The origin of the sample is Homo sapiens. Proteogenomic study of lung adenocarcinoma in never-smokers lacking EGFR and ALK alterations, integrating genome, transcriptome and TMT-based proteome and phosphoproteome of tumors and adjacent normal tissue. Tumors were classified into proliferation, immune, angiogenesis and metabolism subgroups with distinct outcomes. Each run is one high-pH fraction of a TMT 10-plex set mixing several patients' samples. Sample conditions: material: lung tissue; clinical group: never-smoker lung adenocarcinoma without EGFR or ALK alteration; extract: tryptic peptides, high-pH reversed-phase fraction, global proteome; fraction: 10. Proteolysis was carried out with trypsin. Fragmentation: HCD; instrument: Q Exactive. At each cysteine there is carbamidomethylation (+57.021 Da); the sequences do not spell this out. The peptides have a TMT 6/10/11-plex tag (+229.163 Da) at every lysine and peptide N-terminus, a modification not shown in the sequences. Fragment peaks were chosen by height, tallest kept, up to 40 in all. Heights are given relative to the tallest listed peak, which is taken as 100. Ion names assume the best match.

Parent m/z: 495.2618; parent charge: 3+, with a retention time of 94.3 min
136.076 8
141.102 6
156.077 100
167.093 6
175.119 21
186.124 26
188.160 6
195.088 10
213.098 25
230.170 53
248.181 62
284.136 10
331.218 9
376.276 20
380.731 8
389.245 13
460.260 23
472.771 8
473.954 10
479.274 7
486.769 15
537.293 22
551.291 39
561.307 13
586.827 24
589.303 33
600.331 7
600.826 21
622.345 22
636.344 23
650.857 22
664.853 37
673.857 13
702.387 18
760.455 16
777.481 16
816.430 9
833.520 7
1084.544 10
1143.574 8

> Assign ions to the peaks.
y1+ +H 156.08
y2+ +G 213.10
y3+ +A 284.14
b1+ +T 331.22
b2+ +E 460.26
b3+ +E 589.30
b4+ +L 702.39
b5+ +N 816.43
b6++ +R 486.77
b7++ +E 551.29
b8++ +V 600.83
b9++ +A 636.34
b10++ +G 664.85
y2-H2O+ 195.09
b7-NH3+ 1084.54
a3+ 561.31
cleaved tag 230.17

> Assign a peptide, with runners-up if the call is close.
TEELNREVAGH (prob. 99%)

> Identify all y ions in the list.
y1, y2 and y3.